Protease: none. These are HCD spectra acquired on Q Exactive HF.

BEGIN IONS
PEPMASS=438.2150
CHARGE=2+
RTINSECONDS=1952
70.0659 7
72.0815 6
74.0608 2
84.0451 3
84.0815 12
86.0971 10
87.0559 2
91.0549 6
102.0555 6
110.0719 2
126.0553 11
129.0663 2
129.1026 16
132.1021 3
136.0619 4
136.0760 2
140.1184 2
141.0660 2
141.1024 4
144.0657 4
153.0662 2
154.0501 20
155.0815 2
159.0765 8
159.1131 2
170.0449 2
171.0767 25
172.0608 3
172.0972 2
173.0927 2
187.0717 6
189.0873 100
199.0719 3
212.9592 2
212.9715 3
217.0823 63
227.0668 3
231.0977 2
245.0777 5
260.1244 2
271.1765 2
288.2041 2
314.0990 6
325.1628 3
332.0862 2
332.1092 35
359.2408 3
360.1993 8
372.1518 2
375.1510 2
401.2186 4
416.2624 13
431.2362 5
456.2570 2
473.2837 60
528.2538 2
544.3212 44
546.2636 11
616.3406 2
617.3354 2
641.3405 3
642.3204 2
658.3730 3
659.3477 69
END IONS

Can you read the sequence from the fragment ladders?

Precursor record: m/z 438.2150 | charge 2+ | neutral mass 874.415 Da.

Take water plus a proton (19.018) as the start and read the y series from the C-terminus:
y1 132.1021: +113.0843 = L/I
y2 288.2041: +156.1020 = R
y3 359.2408: +71.0367 = A
y4 416.2624: +57.0216 = G
y5 473.2837: +57.0213 = G
y6 544.3212: +71.0375 = A
y7 659.3477: +115.0265 = D
From the last y ion to the intact peptide (MH+): 216.08 = a mass that would fit C + L/I, or D + T, or E + S

b series read N-terminus first; origin at a proton (1.007):
b2 217.0823: +216.0750 = a mass that would fit C + L/I, or D + T, or E + S
b3 332.1092: +115.0269 = D

So far the sequence reads [gap 216.0750]DAGGARL, with masses in place of the unread parts. Leu and Ile weigh the same, so both are written L.

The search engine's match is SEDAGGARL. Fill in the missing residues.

Gap 216.0750 -> SE (216.075)
Calculated mass 874.414 Da; observed 874.415 Da.

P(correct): 0.99
Interpreted peaks: {"84.0451": "imm. E-18", "86.0971": "imm. L/I", "102.0555": "imm. E", "129.0663": "int AG", "132.1021": "y1", "159.0765": "int DA-28", "187.0717": "int DA", "189.0873": "a2", "199.0719": "b2-18", "217.0823": "b2", "227.0668": "int ED-18", "245.0777": "int ED", "271.1765": "y2-17", "288.2041": "y2", "314.0990": "b3-18", "332.1092": "b3", "359.2408": "y3", "416.2624": "y4", "456.2570": "y5-17", "473.2837": "y5", "544.3212": "y6", "641.3405": "y7-18", "642.3204": "y7-17", "659.3477": "y7"}